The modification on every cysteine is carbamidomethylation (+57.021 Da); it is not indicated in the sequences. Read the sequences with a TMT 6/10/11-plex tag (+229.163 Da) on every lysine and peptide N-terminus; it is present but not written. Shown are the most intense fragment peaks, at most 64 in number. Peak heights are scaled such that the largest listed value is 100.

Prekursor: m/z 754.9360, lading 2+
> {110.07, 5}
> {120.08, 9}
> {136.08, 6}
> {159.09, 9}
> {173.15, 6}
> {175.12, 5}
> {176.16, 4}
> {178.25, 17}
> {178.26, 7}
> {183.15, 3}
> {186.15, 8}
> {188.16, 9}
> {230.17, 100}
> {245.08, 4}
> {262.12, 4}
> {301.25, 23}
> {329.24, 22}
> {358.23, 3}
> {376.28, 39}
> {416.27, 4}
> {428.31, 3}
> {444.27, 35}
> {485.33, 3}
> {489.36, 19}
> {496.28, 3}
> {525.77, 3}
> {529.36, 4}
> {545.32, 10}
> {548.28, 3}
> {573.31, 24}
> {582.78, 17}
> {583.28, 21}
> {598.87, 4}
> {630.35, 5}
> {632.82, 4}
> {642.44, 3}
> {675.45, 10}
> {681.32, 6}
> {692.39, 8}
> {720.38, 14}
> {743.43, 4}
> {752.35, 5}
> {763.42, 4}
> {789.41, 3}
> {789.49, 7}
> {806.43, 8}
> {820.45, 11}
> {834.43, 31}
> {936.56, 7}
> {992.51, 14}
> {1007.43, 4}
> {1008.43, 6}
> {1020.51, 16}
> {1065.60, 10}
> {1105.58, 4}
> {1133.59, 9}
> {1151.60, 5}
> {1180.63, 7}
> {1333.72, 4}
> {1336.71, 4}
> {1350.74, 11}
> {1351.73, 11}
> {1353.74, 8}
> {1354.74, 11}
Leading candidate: VDEFNWLK (confidence 99%)
Mods: only the fixed ones
Matched intensity: 64%
Bond coverage: 7 of 7
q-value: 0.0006
Species: Desulfitobacterium hafniense
Precursor neutral mass: 1507.857 Da
Cleavage: one end was not made by the enzyme
Stretches of unproven order: none
Fragment matches:
120.08 → immonium F
159.09 → immonium W
230.17 → whole tag
245.08 → int. DE
262.12 → int. FN
301.25 → a1
329.24 → b1
376.28 → y1
416.27 → a2
444.27 → b2
489.36 → y2
545.32 → a3
573.31 → b3
675.45 → y3
692.39 → a4
720.38 → b4
789.49 → y4
806.43 → a5
834.43 → b5
936.56 → y5
992.51 → a6
1020.51 → b6
1065.60 → y6
1133.59 → b7
1180.63 → y7

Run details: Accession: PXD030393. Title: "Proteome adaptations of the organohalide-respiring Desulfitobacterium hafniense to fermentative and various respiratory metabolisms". The sample was sourced from Desulfitobacterium hafniense DCB-2. The sample: strain: DCB-2; material: cells; extract: OFF-Gel peptide fraction; fraction: 01. enzyme=trypsin. Fragment spectra were generated by HCD and measured on Orbitrap Fusion Lumos.